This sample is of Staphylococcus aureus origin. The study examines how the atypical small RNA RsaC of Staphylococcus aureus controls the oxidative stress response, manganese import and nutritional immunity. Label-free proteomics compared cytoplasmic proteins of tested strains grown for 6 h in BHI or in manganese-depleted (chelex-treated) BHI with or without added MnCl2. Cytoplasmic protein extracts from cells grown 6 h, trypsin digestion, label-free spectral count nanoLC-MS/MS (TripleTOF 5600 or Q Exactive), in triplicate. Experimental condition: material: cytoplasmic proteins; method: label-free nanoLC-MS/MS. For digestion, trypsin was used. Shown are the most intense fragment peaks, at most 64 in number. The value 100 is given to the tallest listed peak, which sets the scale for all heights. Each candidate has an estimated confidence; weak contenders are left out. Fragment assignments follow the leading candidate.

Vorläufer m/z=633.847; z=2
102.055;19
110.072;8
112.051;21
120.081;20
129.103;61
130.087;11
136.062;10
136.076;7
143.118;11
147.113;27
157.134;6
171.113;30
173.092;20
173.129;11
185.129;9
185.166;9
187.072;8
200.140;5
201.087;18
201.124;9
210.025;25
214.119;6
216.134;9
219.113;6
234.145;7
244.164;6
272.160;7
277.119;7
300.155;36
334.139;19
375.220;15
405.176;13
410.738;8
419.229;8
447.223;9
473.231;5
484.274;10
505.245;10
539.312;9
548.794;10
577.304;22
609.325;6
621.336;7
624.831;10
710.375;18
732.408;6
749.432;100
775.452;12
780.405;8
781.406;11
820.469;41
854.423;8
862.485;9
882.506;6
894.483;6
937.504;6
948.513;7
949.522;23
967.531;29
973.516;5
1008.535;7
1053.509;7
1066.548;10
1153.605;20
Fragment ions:
147.113 y1+
749.432 y6+
375.220 y6++
820.469 y7+
410.738 y7++
967.531 y8+
484.274 y8++
548.794 y9++
1153.605 y10+
577.304 y10++
171.113 b2+
300.155 b3+
447.223 b4+
973.516 b9+
129.103 y1-H2O+
130.087 y1-NH3+
732.408 y6-NH3+
949.522 y8-H2O+
143.118 a2+
272.160 a3+
419.229 a4+
187.072 int GE
219.113 int FA
277.119 int EF
334.139 int GEF
405.176 int GEFA
102.055 E immonium
120.081 F immonium
Likeliest peptide: LGEFAPTRTFK
Probability correct: 99%
PTMs: none
Chemical formula: C59H91N15O16
Theoretical neutral mass: 1265.6768 Da
Intensity explained: 63%
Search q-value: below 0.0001
Protein match: Small ribosomal subunit protein uS19 (rpsS, P66493)
Location: 71-81
Taxon: Staphylococcus aureus
Observed mass: 1265.679 Da
Stretches of unproven order: P6-T9